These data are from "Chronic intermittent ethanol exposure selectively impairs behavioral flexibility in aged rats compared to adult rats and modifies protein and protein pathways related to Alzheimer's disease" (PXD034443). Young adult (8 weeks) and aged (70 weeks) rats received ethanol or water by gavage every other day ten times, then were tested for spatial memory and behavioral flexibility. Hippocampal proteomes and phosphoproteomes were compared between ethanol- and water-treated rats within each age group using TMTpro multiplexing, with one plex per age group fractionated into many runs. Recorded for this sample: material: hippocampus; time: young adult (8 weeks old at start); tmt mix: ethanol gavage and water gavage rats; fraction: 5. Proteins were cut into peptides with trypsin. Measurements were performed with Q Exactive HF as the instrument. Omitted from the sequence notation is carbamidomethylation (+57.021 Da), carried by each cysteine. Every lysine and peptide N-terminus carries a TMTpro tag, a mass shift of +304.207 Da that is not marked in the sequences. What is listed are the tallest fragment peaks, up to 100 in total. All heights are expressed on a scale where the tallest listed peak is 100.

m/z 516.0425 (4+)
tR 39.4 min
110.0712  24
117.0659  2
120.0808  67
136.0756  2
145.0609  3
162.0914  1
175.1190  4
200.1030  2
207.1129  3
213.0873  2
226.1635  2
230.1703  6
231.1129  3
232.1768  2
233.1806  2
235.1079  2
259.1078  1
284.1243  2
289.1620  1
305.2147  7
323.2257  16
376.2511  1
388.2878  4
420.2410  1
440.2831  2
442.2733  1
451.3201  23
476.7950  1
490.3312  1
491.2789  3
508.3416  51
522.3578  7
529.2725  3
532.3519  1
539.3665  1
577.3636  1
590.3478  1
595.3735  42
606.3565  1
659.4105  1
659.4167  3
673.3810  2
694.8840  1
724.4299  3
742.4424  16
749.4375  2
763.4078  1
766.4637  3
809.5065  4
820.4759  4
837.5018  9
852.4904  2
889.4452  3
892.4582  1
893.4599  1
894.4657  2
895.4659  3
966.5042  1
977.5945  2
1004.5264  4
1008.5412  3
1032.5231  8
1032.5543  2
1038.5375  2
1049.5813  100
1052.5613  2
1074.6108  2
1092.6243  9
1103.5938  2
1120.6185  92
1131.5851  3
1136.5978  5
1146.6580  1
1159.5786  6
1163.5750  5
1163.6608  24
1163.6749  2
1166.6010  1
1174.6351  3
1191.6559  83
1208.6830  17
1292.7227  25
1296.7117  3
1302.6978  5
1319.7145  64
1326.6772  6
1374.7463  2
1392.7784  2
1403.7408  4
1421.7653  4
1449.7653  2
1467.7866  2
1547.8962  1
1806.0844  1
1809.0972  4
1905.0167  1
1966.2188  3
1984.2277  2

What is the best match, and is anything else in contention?
ARPHAPDAAQFSGK
Assignment confidence: very high, 99%

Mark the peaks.
110.0712,imm(H)
117.0659,int. SG-CO
120.0808,imm(F)
145.0609,int. SG
200.1030,int. AQ
207.1129,int. FS-CO
213.0873,int. PD
226.1635,y1 2+
235.1079,int. FS
284.1243,int. APD
305.2147,whole tag
376.2511,b1
451.3201,y1
490.3312,y2-H2O
508.3416,y2
532.3519,b2
577.3636,y3-H2O
595.3735,y3
724.4299,y4-H2O
742.4424,y4
749.4375,b4-NH3
766.4637,b4
809.5065,a5
820.4759,b5-NH3
837.5018,b5
852.4904,y5-H2O
1032.5543,b7-NH3
1049.5813,b7
1092.6243,a8
1103.5938,b8-NH3
1120.6185,b8
1163.6608,a9
1174.6351,b9-NH3
1191.6559,b9
1302.6978,b10-NH3
1319.7145,b10
1449.7653,b11-NH3

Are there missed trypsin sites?
No.